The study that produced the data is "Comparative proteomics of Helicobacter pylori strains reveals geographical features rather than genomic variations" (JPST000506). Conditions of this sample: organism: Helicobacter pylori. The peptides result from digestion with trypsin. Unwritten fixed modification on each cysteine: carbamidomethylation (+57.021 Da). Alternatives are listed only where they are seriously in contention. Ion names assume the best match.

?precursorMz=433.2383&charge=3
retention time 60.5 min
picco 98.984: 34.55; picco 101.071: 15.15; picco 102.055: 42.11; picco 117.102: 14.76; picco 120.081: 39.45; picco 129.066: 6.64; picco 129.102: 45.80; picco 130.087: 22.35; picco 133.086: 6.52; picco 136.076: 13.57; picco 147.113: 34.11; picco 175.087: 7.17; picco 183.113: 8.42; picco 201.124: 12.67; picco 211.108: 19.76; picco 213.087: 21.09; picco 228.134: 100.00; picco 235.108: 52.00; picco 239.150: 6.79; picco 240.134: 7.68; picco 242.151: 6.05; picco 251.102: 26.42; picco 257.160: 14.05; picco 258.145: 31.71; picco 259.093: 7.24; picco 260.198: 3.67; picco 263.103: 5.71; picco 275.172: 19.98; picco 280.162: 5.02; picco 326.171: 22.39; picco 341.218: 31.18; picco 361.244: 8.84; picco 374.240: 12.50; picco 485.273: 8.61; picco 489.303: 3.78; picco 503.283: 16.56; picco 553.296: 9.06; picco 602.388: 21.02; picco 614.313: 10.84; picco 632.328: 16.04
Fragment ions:
imm. Q: 101.071
imm. E: 102.055
y1-H2O: 129.102
y1-NH3: 130.087
y1: 147.113
b2-NH3: 211.108
internal PD: 213.087
b2: 228.134
internal QI: 242.151
y2-H2O: 257.160
y2-NH3: 258.145
internal EE: 259.093
y2: 275.172
internal IPD: 326.171
b3: 341.218
y3: 374.240
y4-H2O: 485.273
y4: 503.283
b5: 553.296
y5-H2O: 614.313
y5: 632.328
ID: VQIPDLEEVQK
Certainty: firm, 99%
Chemical formula: C57H96N14O20 | Share of listed intensity explained: 64% | Backbone bonds with an ion: 8 of 10 | Observed mass: 1296.693 Da | Order not shown by the fragments: V1-Q2, P4-D5